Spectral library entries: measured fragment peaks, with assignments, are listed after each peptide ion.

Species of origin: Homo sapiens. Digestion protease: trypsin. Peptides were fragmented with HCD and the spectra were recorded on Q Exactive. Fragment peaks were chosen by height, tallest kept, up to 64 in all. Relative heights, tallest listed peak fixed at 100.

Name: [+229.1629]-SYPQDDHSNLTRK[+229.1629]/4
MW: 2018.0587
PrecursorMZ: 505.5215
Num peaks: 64
136.08 8 imm(Y)
149.04 6
167.06 22
175.12 11
186.15 2
188.16 3
200.14 5
225.10 2
230.17 57 cleaved tag
247.20 2
248.18 19
252.11 7
257.17 8
287.19 5
299.06 3
299.19 4
317.20 14 b1
347.18 3
349.21 2
362.22 2 y7+++
373.24 2
376.28 42 y1
397.74 9
398.24 9
400.98 15
401.23 16
418.99 100
419.02 2
430.78 4 y5++
448.26 2
452.27 12 a2
462.26 4 b2-H2O
472.80 2
473.29 3
474.29 17 y6++
480.27 43 b2
484.26 2
484.76 5
486.32 5
498.76 6
513.33 11
514.31 14
514.81 5
534.31 4 y7-NH3++
541.78 3
542.82 13 y7++
546.77 9
555.28 14
555.78 19
589.81 4
594.34 2
600.37 9
611.82 5
612.32 5
616.40 2 y3-NH3
643.36 10
657.85 6 y9++
697.42 8
721.88 4 y10++
744.41 5
780.40 2
794.47 6
855.45 2
858.45 13
Chance of being right: 99%

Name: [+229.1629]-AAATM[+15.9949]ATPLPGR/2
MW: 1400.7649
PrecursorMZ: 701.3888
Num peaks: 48
120.87 3
136.08 4
152.73 3
158.09 4 y1-NH3
175.12 16 y1
182.86 3
198.58 3
198.65 3
202.83 4
230.17 44 cleaved tag
232.59 3
239.74 3
248.18 7
273.21 19 a1
301.21 16 b1
312.17 20 y3-NH3
329.19 7 y3
344.25 4 a2
372.24 9 b2
376.27 4
381.16 4
394.04 4
412.47 5
417.26 4
443.28 7 b3
445.26 6
481.76 6
487.49 4
539.33 8 y5
544.33 5 b4
565.27 9
580.33 5
623.36 4
647.38 6
668.88 5
669.39 100 p-CH4SO++
709.37 8
711.41 5 y7
737.37 22
768.44 16
799.45 20 b7-CH4SO
823.94 4
966.53 5
1182.65 24
1245.66 8
1264.82 6
1365.91 6
1366.84 5
Chance of being right: 99%

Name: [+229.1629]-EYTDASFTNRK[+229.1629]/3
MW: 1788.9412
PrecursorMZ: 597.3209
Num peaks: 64
120.08 33 imm(F)
136.08 12 imm(Y)
173.15 6
174.07 4
188.16 7
205.09 4
230.17 100 cleaved tag
235.12 6
248.18 6
315.20 5 y3-NH3++
331.22 18 a1
359.21 34 b1
376.28 41 y1
447.77 6 y5++
494.28 8 a2
515.35 10 y2-NH3
517.80 4 y7-H2O++
522.28 14 b2
526.81 82 y7++
578.27 6
582.18 4
582.65 8
584.32 5 y8++
591.32 6 p-H2O+++
591.65 8 p-NH3+++
612.37 5
623.32 12 b3
629.39 21 y3-NH3
634.84 6 y9++
654.16 6
666.36 6
695.35 13
707.84 5 b10++
716.38 15 y10++
716.84 24
730.44 25 y4-NH3
738.35 82 b4
780.90 13
796.41 6
807.91 6
808.91 6
809.39 30 b5
809.91 8
816.42 9
816.91 33
817.92 44
818.42 61
868.42 5 a6
877.51 7 y5-NH3
878.41 17 b6-H2O
895.48 5 p++
896.41 30 b6
897.50 7
898.49 12
964.54 7 y6-NH3
981.57 6 y6
1052.60 6 y7
1167.63 7 y8
1268.68 6 y9
1277.62 6
1278.57 8
1475.68 11
1479.73 8
1481.71 14
Chance of being right: 99%

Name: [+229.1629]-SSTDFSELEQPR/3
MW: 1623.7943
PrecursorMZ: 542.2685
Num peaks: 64
120.08 51 imm(F)
136.08 2
158.09 5 y1-NH3
175.12 15 y1
188.16 2
189.09 4 internal-ST
197.13 4
199.07 5 internal-TD-H2O
212.14 3
215.14 5 internal-EL-CO
217.08 7 internal-TD
230.17 33 cleaved tag
235.11 4 internal-FS
235.13 3
240.10 3
243.13 2 internal-EL
248.18 23
255.14 23 y2-NH3
272.17 22 y2
288.20 5
317.20 6 b1
343.25 3
345.20 4
366.18 4
376.28 16
382.22 4 y3-H2O
383.20 6 y3-NH3
400.23 17 y3
400.28 4
404.23 8 b2
430.28 2
472.34 13
477.29 5 a3
484.27 8
484.73 2
487.27 7 b3-H2O
489.36 4
505.28 7 b3
511.26 5 y4-H2O
513.36 2
529.27 35 y4
548.32 5
563.39 8
587.32 4
602.30 5 b4-H2O
619.30 6
620.31 100 b4
620.35 2
632.84 2
642.36 36 y5
716.37 2
718.36 3
739.38 5 a5
753.39 6 y6-H2O
767.38 13 b5
771.40 14 y6
826.41 4 a6
831.39 15
836.40 14 b6-H2O
854.41 9 b6
858.43 13 y7
955.46 4 a7
965.43 3
983.45 9 b7
Chance of being right: 90%

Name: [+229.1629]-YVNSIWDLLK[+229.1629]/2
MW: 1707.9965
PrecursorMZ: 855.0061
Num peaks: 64
120.08 4
136.08 4 imm(Y)
158.09 2
159.09 4 imm(W)
173.15 3
175.12 2
175.16 3
178.63 2
183.15 2
188.16 8
210.97 2
212.10 3
218.09 2
230.17 100 cleaved tag
242.15 2
248.18 2
255.10 2
260.40 2
271.79 2
284.12 2
302.11 2 internal-WD
303.22 2
308.27 2
327.13 2
331.26 2
365.24 30 a1
376.28 58 y1
393.23 48 b1
451.90 2
464.31 8 a2
489.36 24 y2
492.30 21 b2
523.63 2
559.30 2
578.35 3 a3
602.44 41 y3
606.35 19 b3
619.33 2
665.38 13 a4
675.36 3 b4-H2O
693.38 36 b4
717.47 15 y4
762.46 3
778.47 13 a5
788.45 3 b5-H2O
806.46 25 b5
846.49 4 p-NH3++
846.99 10
903.55 19 y5
972.46 2
1068.29 3
1103.67 4 y7
1107.56 30 b7
1217.71 8 y8
1220.65 4 b8
1221.65 11
1317.78 8
1333.73 7 b9
1480.84 4
1551.87 13
1552.88 14
1554.88 10
1555.89 10
1663.50 3
Chance of being right: 99%

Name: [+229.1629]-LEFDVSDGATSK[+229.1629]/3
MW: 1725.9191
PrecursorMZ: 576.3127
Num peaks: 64
120.08 10 imm(F)
136.08 6
161.09 2
169.10 2 internal-VS-H2O
171.08 2
173.06 2 internal-DG
173.15 2
175.12 8
187.11 2 internal-VS
188.16 2
198.09 1
203.07 5 internal-SD
230.17 46 cleaved tag
245.13 6
248.18 21
260.09 6 internal-SDG
263.10 2 internal-FD
273.12 2
284.12 1
309.20 3 y4-H2O++
315.26 4 a1
343.25 9 b1
365.24 9
375.27 2
376.28 33 y1
377.22 2
444.30 2 a2
445.30 2 y2-H2O
460.75 2
462.31 2
463.31 41 y2
472.30 21 b2
472.94 4
473.27 1
507.80 2
527.30 2
542.63 2
542.97 7
564.36 34 y3
601.35 2 b3-H2O
617.38 4 y4-H2O
619.37 14 b3
635.39 3 y4
643.85 1
646.35 1
674.40 4 y5-H2O
692.42 9 y5
733.39 2
734.39 100 b4
734.88 2
736.89 2
784.42 6
786.42 5
789.43 2 y6-H2O
807.44 2 y6
833.46 16 b5
876.46 1 y7-H2O
902.48 1 b6-H2O
920.49 2 b6
972.53 2
994.59 2
1035.52 5 b7
1092.54 6 b8
1676.87 2
Chance of being right: 99%